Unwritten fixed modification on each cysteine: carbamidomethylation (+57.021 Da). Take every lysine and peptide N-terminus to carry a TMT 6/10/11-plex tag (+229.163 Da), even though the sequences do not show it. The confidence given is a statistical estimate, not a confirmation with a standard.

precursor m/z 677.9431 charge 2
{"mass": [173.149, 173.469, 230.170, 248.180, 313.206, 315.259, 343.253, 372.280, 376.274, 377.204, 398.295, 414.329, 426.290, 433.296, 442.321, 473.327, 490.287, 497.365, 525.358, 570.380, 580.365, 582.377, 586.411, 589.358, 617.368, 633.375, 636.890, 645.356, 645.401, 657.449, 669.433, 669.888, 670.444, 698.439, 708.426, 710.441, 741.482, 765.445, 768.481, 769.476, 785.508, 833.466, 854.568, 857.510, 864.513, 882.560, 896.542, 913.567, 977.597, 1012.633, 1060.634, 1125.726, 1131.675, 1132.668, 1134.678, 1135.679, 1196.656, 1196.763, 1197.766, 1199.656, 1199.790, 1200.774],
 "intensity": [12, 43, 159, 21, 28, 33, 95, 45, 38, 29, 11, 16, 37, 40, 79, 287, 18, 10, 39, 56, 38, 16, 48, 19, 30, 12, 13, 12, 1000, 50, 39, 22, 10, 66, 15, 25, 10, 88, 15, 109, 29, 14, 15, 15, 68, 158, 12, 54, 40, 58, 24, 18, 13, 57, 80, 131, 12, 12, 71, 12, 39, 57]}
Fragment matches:
ion	m/z
y1 +K	376.274
y2 +P	473.327
y3 +L	586.411
y4 +A	657.449
y5 +Q	785.508
y6 +Q	913.567
y7 +V	1012.633
b1 +L	343.253
b2 +V	442.321
b3 +Q	570.380
b4 +Q	698.439
b5 +A	769.476
b6 +L	882.560
y5-17	768.481
y6-17	896.542
a1	315.259
a2	414.329
a4	670.444
a5	741.482
a6	854.568
prec-17^2+	669.433
cleaved tag	230.170
Putative peptide: LVQQALPK
Posterior probability: 0.99
Alternatives: none
PTMs: only the fixed ones | Elemental formula: C57[13C]8H113N13[15N]2O15 | Theoretical neutral mass: 1353.8750 Da | Protein's organism: Chaetomium thermophilum | Precursor neutral mass: 1353.872 Da | Residues whose order the peaks leave open: none
Further peaks fit a co-eluting peptide: M(+15.99)IVGQFGK (2+, m/z 677.40): y2 433.296, b2 490.287, y3 580.365, b3 589.358, y4 708.426, y5 765.445, y6 864.513, y7 977.597

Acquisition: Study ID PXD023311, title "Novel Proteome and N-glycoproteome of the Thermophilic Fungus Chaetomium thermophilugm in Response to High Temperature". Organism of origin: Thermochaetoides thermophila. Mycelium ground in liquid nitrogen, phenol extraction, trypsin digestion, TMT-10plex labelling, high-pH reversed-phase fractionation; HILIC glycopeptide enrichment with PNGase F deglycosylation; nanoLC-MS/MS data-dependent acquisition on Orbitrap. Sample conditions: strain: CGMCC 3.17990; material: mycelium; medium: CCM medium; time: 3 days growth; temperature: 30, 50 and 55 °C mixed in one TMT set; fraction: 5. Proteolysis was carried out with trypsin. MS/MS on Q Exactive Plus, fragmentation by HCD.